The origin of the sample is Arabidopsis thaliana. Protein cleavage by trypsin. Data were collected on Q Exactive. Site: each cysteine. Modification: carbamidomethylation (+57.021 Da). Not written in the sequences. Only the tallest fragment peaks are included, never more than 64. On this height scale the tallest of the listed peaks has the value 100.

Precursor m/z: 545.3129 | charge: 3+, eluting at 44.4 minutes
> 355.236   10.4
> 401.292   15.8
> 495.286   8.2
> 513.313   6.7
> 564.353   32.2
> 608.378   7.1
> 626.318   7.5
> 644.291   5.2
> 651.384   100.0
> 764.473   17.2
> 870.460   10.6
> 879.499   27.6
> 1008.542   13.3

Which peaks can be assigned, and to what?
{"401.29": "y3 +LLR", "564.35": "y4 +Y", "651.38": "y5 +S", "764.47": "y6 +I", "879.50": "y7 +D", "1008.54": "y8 +E", "355.24": "b3 +IIQ", "870.46": "b8", "608.38": "b6-H2O"}

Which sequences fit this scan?
IIQASLEDISYLLR
Assignment confidence: 0.99
Alternatives: none close

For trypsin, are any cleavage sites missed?
No missed cleavages.

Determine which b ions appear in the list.
b3 and b8.